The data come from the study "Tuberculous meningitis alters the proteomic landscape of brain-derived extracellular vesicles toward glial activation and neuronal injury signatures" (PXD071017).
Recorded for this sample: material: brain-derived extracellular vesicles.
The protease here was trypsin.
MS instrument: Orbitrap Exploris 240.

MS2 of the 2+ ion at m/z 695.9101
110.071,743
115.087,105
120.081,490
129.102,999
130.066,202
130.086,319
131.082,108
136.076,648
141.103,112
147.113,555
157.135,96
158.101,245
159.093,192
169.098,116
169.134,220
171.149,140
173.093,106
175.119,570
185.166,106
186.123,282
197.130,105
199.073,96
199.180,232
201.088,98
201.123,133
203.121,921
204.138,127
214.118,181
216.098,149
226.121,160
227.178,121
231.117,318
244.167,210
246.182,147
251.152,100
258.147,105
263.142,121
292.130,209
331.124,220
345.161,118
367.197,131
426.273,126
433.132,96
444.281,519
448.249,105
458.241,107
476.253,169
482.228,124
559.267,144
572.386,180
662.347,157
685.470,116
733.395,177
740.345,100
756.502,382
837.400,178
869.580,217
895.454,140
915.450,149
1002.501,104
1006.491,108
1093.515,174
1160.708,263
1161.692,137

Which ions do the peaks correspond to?
120.081  imm. F
129.102  y1-H2O
130.086  y1-NH3
147.113  y1
203.121  a2
231.117  b2
246.182  y2
292.130  internal SGF
426.273  y4-H2O
444.281  y4
572.386  y5
685.470  y6
756.502  y7
869.580  y8
1160.708  y11

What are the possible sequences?
1. MVSGFIALKPTVK 99%